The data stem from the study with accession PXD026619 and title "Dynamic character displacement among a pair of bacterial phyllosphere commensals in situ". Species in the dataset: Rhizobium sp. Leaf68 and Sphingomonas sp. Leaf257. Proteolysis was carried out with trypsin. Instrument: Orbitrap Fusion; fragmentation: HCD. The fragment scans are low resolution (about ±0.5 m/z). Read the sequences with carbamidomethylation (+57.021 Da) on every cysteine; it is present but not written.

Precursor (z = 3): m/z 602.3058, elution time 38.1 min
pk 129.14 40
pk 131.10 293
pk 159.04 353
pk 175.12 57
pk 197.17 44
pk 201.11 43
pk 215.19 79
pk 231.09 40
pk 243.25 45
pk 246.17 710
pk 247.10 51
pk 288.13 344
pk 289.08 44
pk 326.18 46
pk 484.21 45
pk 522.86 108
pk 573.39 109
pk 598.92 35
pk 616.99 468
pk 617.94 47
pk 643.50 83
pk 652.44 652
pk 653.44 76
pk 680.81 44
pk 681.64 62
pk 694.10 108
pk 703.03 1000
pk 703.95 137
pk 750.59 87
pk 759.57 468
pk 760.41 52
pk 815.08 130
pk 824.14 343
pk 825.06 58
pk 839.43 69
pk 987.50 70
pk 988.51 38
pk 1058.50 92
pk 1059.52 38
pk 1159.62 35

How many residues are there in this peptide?
17 residues long.

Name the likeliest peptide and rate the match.
SAELTASTSTPLERDAR
Probability: 0.99

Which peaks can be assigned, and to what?
a2 at 131.10; b2 at 159.04; y1 at 175.12; b4++ at 201.11; y2 at 246.17; b3 at 288.13; b5-H2O at 484.21; y9++ at 522.86; b6 or y10++ at 573.39; y11++ at 616.99; y12-H2O++ at 643.50; y12++ at 652.44; y13-H2O++ at 694.10; y13++ at 703.03; y14-H2O++ at 750.59; y14++ at 759.57; y15-H2O++ at 815.08; y15++ at 824.14; y7-NH3 at 839.43; b12 at 1159.62

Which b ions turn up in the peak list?
b2, b3, b4 and b12.

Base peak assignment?
Identity of m/z 703.03: y13++ - the last 13 residues (TASTSTPLERDAR), charge 2+.